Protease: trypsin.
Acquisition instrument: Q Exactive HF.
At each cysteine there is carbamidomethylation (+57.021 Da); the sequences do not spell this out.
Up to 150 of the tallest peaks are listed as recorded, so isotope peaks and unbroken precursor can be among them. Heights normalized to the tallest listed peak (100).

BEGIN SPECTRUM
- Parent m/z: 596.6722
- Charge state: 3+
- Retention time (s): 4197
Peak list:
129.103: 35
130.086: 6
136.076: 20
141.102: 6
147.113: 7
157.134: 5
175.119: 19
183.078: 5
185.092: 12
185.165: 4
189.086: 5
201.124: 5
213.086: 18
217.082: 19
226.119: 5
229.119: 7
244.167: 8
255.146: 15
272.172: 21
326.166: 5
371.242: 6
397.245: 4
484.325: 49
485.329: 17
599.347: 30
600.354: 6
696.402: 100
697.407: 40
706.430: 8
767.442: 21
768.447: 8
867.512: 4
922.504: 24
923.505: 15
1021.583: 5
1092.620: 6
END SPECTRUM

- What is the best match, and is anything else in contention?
  KLHDLVSEVAPDLVPR
Reliability: high, 99%

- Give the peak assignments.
  175.119 -> y(1) | 185.092 -> internal PD-CO | 189.086 -> internal SE-CO | 201.124 -> internal DL-CO | 213.086 -> internal PD | 217.082 -> internal SE | 229.119 -> internal DL | 255.146 -> y(2)-NH3 | 272.172 -> y(2) | 371.242 -> y(3) | 484.325 -> y(4) | 485.329 -> y(4) iso1 | 599.347 -> y(5) | 600.354 -> y(5) iso1 | 696.402 -> y(6) | 697.407 -> y(6) iso1 | 706.430 -> b(6) | 767.442 -> y(7) | 768.447 -> y(7) iso1 | 922.504 -> b(8) | 923.505 -> b(8) iso1 | 1021.583 -> b(9) | 1092.620 -> b(10)

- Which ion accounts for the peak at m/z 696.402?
  You are looking at y(6) at m/z 696.402, which corresponds to the last 6 residues (PDLVPR), charge 1+.